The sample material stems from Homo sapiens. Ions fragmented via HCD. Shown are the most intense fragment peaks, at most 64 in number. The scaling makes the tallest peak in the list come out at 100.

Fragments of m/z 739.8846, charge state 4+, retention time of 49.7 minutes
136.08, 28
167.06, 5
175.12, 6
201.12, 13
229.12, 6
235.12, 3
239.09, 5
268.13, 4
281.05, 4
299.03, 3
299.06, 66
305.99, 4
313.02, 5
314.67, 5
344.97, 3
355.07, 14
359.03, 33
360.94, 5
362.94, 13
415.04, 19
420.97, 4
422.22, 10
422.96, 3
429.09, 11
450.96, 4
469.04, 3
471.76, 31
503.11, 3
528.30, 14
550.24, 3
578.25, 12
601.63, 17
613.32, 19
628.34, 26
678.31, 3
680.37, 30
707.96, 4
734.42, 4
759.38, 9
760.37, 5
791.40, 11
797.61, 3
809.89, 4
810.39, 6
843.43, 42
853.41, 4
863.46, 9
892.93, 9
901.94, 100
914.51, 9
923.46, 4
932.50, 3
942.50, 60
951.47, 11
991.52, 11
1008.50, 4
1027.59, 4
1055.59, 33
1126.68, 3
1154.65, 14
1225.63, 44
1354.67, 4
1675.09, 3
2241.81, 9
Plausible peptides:
* RLPPSEYVIVPSTYEPHQEGEFILR | 99%
Modified residues: none | Chemical formula: C136H206N34O40 | Calculated monoisotopic mass: 2955.5131 Da | Mass error: -1.3 ppm | Share of listed intensity explained: 63% | From protein: Calpain-3 (CAPN3, P20807) | Species: Homo sapiens | Measured neutral mass: 2955.509 Da
Annotated peaks:
136.08, 28 "Imm-Y"
167.06, 5 "unassigned"
175.12, 6 "y(1)"
201.12, 13 "unassigned"
229.12, 6 "unassigned"
235.12, 3 "int PH"
239.09, 5 "unassigned"
268.13, 4 "unassigned"
281.05, 4 "unassigned"
299.03, 3 "unassigned"
299.06, 66 "unassigned"
305.99, 4 "unassigned"
313.02, 5 "unassigned"
314.67, 5 "unassigned"
344.97, 3 "unassigned"
355.07, 14 "unassigned"
359.03, 33 "unassigned"
360.94, 5 "unassigned"
362.94, 13 "unassigned"
415.04, 19 "unassigned"
420.97, 4 "unassigned"
422.22, 10 "b(7)^2"
422.96, 3 "unassigned"
429.09, 11 "unassigned"
450.96, 4 "unassigned"
469.04, 3 "unassigned"
471.76, 31 "b(8)^2"
503.11, 3 "unassigned"
528.30, 14 "b(9)^2"
550.24, 3 "unassigned"
578.25, 12 "int PSTYE"
601.63, 17 "y(15)^3"
613.32, 19 "y(10)^2"
628.34, 26 "unassigned"
678.31, 3 "unassigned"
680.37, 30 "b(6)"
707.96, 4 "unassigned"
734.42, 4 "y(6)"
759.38, 9 "y(12)^2"
760.37, 5 "unassigned"
791.40, 11 "unassigned"
797.61, 3 "unassigned"
809.89, 4 "y(13)^2"
810.39, 6 "y(13)^2+i"
843.43, 42 "b(7)"
853.41, 4 "y(14)^2"
863.46, 9 "y(7)"
892.93, 9 "y(15)-H2O^2"
901.94, 100 "y(15)^2"
914.51, 9 "a(8)"
923.46, 4 "unassigned"
932.50, 3 "unassigned"
942.50, 60 "b(8)"
951.47, 11 "y(16)^2"
991.52, 11 "y(8)"
1008.50, 4 "unassigned"
1027.59, 4 "a(9)"
1055.59, 33 "b(9)"
1126.68, 3 "unassigned"
1154.65, 14 "b(10)"
1225.63, 44 "y(10)"
1354.67, 4 "y(11)"
1675.09, 3 "unassigned"
2241.81, 9 "unassigned"